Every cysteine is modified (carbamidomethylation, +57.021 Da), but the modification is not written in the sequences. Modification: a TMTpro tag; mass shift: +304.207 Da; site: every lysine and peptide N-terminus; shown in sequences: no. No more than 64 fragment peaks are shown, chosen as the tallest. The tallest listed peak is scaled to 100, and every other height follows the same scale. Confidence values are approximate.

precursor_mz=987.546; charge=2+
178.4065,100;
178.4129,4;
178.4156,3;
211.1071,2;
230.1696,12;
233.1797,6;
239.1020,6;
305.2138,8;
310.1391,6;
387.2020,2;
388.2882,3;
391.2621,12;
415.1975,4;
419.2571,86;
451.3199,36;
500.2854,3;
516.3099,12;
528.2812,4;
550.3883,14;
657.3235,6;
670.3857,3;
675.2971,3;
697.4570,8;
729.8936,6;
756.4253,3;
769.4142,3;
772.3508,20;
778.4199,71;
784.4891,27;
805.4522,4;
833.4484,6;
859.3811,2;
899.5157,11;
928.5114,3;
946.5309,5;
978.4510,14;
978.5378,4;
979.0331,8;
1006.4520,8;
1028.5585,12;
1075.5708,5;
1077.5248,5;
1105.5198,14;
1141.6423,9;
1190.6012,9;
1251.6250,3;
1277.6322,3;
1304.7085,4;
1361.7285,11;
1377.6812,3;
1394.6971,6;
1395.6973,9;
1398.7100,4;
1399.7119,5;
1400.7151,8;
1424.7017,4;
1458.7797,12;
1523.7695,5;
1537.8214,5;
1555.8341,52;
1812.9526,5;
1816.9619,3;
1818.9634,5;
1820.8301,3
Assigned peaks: 305.2138 -> intact tag, 391.2621 -> a1, 415.1975 -> internal PPGY, 419.2571 -> b1, 451.3199 -> y1, 516.3099 -> b2, 528.2812 -> internal PPGYL, 550.3883 -> y2, 657.3235 -> internal PPGYLE, 670.3857 -> b4, 675.2971 -> internal PGYLED, 697.4570 -> y3, 729.8936 -> y10^2+, 769.4142 -> y11-18^2+, 778.4199 -> y11^2+, 784.4891 -> y4, 805.4522 -> a5, 833.4484 -> b5, 899.5157 -> y5, 946.5309 -> b6, 978.5378 -> parent-18^2+, 979.0331 -> parent-17^2+, 1028.5585 -> y6, 1075.5708 -> b7, 1141.6423 -> y7, 1190.6012 -> b8, 1277.6322 -> b9, 1304.7085 -> y8, 1361.7285 -> y9, 1424.7017 -> b10, 1458.7797 -> y10, 1523.7695 -> b11, 1537.8214 -> y11-18, 1555.8341 -> y11
Ranked matches:
#1 NPPGYLEDSFVK [0.99]
Chemical formula: C79[13C]14H142N16[15N]4O26 | Bonds covered: 11 of 11 | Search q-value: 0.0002 | Organism: Homo sapiens | Precursor neutral mass: 1973.077 Da

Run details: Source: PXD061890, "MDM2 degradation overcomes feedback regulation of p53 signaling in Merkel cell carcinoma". The origin of the sample is Homo sapiens. The protein sample was treated with trypsin for digestion. Note that the data were acquired on Orbitrap Fusion Lumos with HCD fragmentation.